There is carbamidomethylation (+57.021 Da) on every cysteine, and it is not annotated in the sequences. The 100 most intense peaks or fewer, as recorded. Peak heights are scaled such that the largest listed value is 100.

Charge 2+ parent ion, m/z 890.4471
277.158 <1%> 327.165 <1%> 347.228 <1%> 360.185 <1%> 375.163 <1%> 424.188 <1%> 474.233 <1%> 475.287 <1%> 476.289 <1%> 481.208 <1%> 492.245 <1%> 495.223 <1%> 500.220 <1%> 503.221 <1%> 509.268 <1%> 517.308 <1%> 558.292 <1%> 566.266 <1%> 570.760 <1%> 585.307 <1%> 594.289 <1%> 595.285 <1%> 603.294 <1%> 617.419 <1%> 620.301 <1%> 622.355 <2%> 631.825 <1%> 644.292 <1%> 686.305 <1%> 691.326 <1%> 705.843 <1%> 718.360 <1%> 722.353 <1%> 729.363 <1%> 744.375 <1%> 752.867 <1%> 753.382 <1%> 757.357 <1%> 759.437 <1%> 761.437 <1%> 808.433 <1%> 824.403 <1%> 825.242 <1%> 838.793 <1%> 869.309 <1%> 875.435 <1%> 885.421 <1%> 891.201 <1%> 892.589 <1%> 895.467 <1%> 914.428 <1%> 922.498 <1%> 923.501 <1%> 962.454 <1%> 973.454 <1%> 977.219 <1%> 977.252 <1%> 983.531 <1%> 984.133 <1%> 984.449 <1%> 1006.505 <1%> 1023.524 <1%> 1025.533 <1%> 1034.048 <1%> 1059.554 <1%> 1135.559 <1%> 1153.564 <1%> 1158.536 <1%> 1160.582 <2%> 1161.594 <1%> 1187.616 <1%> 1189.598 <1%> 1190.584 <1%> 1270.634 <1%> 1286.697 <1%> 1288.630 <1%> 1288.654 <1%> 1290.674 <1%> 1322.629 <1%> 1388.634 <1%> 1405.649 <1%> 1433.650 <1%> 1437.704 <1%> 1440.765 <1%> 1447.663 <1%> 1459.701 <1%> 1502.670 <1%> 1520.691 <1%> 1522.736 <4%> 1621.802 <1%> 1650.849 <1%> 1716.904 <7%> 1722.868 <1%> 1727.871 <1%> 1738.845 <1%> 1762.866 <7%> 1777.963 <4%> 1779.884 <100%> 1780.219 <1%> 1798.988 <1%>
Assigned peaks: y3 +SLK = 347.228, y4 +Q = 475.287, y5 +F = 622.355, y6 +W = 808.433, y7 +S = 895.467, y8 +Q = 1023.524, y9 +H = 1160.582, y10 +Q = 1288.630, y11^2 +F = 718.360, y12 +S = 1522.736, y13 +V = 1621.802, y14 +T = 1722.868, b5 = 492.245, b6 +Q = 620.301, b7 +H = 757.357, b8 +Q = 885.421, b10 +SW = 1158.536, b12 +FQ = 1433.650, b13 +S = 1520.691, y8-NH3 = 1006.505, y10-H2O = 1270.634, y12-H2O^2 = 752.867, b4-H2O = 327.165, b5-H2O = 474.233, b10-H2O^2 = 570.760, b11-H2O^2 = 644.292, b13-H2O = 1502.670, a7 = 729.363, precursor = 1779.884, y9+i = 1161.594
Proposed sequence: GTVSFQHQSWFQSLK
Confidence: strong
Modified residues: none
Chemical formula: C82H118N22O23
Calculated mass: 1778.8740 Da
Cleavages seen: 13 of 14
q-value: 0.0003
Protein: Protein FAM185A (Fam185a, Q7TPD2)
Organism: Mus musculus
Order not shown by the fragments: L14-K15

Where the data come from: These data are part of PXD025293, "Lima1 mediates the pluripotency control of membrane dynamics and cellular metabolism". The origin of the sample is Mus musculus. The study examines the role of Lima1 in mouse embryos and pluripotent stem cells, including its control by the naive pluripotency circuit and its function in membrane blebbing and mitochondrial energetics. This proteomics dataset identifies potential Lima1 interactors by proximity-dependent biotinylation followed by enrichment of biotinylated peptides. Digestion: trypsin. For these measurements the instrument was timsTOF Pro. Where isotope peaks gave a fragment's charge, it was converted to its singly charged m/z.